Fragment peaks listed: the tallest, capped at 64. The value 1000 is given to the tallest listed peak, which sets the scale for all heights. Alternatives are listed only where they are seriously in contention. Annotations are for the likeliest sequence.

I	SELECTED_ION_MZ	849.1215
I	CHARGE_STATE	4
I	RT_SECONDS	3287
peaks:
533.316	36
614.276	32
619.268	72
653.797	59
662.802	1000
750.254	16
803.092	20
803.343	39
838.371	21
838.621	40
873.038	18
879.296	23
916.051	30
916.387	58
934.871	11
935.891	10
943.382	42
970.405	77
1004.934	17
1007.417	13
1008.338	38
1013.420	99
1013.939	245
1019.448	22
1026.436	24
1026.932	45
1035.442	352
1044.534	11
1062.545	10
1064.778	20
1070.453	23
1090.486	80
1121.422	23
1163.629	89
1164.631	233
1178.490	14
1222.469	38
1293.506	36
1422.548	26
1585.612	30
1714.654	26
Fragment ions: nothing assigned
Potential peptides: no reliable match
Measured neutral mass: 3392.457 Da

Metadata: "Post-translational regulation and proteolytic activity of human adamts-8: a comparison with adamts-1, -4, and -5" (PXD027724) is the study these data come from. Material from Homo sapiens was analysed. Recorded for this sample: material: recombinant osteopontin in vitro digest; treatment: ADAMTS8 digestion. Digestion protease: trypsin. Data were collected with CID fragmentation on Orbitrap Fusion Lumos.